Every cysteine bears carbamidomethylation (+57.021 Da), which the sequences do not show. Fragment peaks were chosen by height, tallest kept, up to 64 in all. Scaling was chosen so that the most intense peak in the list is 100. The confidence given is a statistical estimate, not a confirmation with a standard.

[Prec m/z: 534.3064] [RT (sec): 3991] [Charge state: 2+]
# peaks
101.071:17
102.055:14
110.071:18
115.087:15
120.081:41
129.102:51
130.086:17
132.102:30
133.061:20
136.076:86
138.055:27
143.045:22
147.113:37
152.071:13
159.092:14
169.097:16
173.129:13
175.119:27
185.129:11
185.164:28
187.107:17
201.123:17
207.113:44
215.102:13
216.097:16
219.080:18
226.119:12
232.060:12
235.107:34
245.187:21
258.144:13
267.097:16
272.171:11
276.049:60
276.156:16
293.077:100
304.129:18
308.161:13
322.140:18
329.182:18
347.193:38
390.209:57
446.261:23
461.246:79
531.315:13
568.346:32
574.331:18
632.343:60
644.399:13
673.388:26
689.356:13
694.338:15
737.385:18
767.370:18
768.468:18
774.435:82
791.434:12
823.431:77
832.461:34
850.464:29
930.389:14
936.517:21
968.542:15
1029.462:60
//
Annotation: y1 = 132.102, y2 = 245.187, y9 = 968.542, b2 = 215.102, b8 = 823.431, b9 = 936.517, a2 = 187.107, imm(Q) = 101.071
Peptide candidates: {"VDQKPSPALL": "90%"}
Backbone bonds with an ion: 4 of 9
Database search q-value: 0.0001
Protein match: Uncharacterized protein (RL1882, Q1MI34)
Species: Rhizobium johnstonii
Measured neutral mass: 1066.598 Da
Likely co-fragmented peptide: VSVDHGTAFDIAGTGR (3+), giving y1 = 175.119, y4 = 390.209, y5 = 461.246, y6 = 574.331, y7 = 689.356, b8 = 767.370, b10 = 1029.462

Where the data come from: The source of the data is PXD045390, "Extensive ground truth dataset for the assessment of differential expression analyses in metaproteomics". Peptides were produced with trypsin as the protease. Measured on Orbitrap Exploris 480 (HCD).